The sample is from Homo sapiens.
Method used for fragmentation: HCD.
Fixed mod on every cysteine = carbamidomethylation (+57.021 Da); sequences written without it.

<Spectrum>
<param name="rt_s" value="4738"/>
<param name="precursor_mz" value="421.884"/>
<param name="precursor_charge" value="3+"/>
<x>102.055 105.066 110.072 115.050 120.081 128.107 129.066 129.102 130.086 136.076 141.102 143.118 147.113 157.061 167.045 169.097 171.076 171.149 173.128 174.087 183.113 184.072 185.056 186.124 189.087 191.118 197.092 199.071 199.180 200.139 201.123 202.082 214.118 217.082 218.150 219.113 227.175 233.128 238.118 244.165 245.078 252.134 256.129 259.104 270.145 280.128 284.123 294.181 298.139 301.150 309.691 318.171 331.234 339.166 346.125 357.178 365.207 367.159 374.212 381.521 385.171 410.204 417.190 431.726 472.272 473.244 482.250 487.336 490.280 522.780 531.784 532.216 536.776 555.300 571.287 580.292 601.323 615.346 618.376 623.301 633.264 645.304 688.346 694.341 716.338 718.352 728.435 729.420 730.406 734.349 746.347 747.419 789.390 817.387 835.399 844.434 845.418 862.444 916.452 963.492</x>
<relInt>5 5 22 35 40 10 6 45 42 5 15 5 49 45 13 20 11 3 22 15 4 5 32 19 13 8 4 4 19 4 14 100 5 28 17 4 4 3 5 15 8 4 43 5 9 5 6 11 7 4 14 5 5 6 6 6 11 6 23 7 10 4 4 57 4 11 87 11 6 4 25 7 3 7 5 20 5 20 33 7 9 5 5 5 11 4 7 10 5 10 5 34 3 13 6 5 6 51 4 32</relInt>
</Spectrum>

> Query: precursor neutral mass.
1262.630 Da, obtained as 3 × (m/z − 1.00728).

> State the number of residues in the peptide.
The peptide is 11 residues long.

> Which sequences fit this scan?
SNVTDEMRIAK
Match probability: 99%
Runners-up: none found

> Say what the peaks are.
imm. E 102.06, y1-H2O 129.10, y1-NH3 130.09, y1 147.11, a2 174.09, b2-H2O 184.07, b2-NH3 185.06, internal NV-CO 186.12, internal TD-CO 189.09, internal TD-H2O 199.07, y2-H2O 200.14, y2-NH3 201.12, b2 202.08, internal NV 214.12, internal TD 217.08, y2 218.15, internal DE 245.08, b3-NH3 284.12, b3 301.15, y5++ 309.69, y3 331.23, internal TDE 346.13, y6-H2O++ 365.21, y6++ 374.21, b4-NH3 385.17, internal EMR 417.19, y7++ 431.73, internal MRIA 472.27, y8-H2O++ 473.24, y8++ 482.25, y4 487.34, y9-H2O++ 522.78, y9++ 531.78, internal DEMR 532.22, y10-NH3++ 580.29, y5 618.38, y6 747.42, y7-H2O 844.43, y7-NH3 845.42, y7 862.44, y8 963.49

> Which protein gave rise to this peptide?
Aldehyde dehydrogenase 1A1 (ALDH1A1, P00352), residues 388 to 398.

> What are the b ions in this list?
b2 and b3.